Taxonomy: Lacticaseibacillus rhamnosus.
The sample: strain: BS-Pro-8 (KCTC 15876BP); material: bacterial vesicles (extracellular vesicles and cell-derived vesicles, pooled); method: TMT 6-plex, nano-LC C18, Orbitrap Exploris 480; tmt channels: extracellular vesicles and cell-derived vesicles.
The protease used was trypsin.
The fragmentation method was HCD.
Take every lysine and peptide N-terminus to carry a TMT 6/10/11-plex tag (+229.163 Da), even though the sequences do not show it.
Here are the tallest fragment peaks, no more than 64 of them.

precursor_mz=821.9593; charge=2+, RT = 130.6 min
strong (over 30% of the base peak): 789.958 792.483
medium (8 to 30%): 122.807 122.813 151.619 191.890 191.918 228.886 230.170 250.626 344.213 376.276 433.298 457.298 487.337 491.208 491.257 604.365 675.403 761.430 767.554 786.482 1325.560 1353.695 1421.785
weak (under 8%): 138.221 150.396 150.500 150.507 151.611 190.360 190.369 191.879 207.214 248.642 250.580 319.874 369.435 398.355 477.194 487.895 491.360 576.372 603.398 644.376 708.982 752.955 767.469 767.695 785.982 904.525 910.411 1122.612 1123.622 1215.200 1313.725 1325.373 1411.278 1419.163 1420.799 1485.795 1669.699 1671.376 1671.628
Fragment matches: cleaved tag 230.17, b1 344.21, y1 376.28, y2 433.30, b2 457.30, a3 576.37, y4 603.40, b3 604.37, b4 675.40, p-CH4SO 2+ 789.96, y9-CH4SO 1122.61, y9-CH4SO M+1 1123.62
Matches:
  NIFASM(ox)MGLGK: 50%
  NIFASMM(ox)GLGK: 40%
Neutral mass: 1641.904 Da